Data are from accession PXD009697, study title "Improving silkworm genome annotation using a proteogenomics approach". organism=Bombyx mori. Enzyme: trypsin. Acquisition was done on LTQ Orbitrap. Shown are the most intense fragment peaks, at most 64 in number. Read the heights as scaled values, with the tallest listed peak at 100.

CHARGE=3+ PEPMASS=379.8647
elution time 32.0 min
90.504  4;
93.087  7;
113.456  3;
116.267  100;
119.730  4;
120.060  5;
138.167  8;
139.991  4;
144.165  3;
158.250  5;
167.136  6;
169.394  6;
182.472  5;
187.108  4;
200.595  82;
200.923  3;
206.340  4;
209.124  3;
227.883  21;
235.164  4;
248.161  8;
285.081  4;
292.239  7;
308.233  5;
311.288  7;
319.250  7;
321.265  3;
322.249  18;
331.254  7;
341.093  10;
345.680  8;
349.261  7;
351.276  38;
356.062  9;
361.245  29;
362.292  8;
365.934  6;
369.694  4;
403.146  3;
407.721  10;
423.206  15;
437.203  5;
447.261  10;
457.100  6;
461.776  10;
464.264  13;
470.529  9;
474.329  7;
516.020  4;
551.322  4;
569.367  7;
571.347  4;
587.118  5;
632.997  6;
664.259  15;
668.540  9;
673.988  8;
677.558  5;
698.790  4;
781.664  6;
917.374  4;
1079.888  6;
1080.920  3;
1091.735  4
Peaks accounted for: y2+ +TK = 248.161, y3+ +I = 361.245, y4+ +I = 474.329, b4+ = 403.146, b6+ +FN = 664.259, y5-NH3+ = 571.347
Best match: SAEDFNIITK (high)
Elemental formula: C50H80N12O18 | Mass error: +0.8 ppm | Matched intensity: 10% | Cleavages seen: 4 of 9 | Observed mass: 1136.572 Da | Order taken from the database: S1-D4, F5-N6, T9-K10